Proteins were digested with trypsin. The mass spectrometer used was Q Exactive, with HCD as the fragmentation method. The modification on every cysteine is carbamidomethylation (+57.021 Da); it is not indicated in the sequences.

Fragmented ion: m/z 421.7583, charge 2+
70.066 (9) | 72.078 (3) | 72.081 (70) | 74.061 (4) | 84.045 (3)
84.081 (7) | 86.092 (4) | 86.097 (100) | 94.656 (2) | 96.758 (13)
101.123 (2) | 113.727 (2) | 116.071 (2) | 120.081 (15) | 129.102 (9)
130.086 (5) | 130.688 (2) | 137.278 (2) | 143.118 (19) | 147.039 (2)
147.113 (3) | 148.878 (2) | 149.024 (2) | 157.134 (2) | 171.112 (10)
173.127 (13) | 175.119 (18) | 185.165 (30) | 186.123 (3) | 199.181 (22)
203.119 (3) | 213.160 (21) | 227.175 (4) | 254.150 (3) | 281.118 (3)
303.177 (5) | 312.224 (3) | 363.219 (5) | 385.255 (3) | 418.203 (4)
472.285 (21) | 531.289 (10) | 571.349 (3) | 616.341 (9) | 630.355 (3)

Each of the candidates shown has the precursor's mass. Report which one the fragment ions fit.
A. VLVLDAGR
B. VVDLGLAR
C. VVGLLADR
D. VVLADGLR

Answer: A, VLVLDAGR. Totals of matched b and y ions: 7 for A, 1 for B, 1 for C and 3 for D.

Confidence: high
Peak annotations: 72.08 immonium V | 86.10 immonium L/I | 175.12 y1 | 185.17 a2 | 213.16 b2 | 303.18 y3 | 312.22 b3 | 363.22 y7-H2O²⁺ | 418.20 y4 | 531.29 y5 | 630.36 y6